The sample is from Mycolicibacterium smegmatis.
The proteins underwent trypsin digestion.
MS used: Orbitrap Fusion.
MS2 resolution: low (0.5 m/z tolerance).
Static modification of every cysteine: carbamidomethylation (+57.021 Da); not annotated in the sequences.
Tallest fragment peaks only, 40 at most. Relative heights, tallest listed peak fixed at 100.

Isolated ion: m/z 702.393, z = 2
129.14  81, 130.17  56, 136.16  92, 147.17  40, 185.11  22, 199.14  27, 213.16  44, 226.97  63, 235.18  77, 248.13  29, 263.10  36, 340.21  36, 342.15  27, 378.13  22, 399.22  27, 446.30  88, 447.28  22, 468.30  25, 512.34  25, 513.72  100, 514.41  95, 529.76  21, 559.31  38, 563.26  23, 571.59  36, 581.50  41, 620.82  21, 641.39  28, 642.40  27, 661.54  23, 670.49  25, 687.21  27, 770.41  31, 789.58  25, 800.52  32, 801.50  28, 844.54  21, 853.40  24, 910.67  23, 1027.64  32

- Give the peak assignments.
  147.17 [y1 +K] | 248.13 [y2 +T] | 446.30 [y4 +PT] | 559.31 [y5 +I] | 800.52 [y7 +LK] | 513.72 [y9^2+ +PE] | 571.59 [y10^2+ +D] | 263.10 [b2 +VY] | 378.13 [b3 +D] | 129.14 [y1-H2O] | 670.49 [y6-NH3] | 235.18 [a2] | 136.16 [immonium Y] | 447.28 [y4 isotope]

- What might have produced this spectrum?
  1. VYDPELKIPTTK	99%

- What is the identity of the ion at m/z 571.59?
  m/z 571.59 is identified as y10^2+, representing the last 10 residues (DPELKIPTTK), charge 2+.

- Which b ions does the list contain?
  b2 and b3.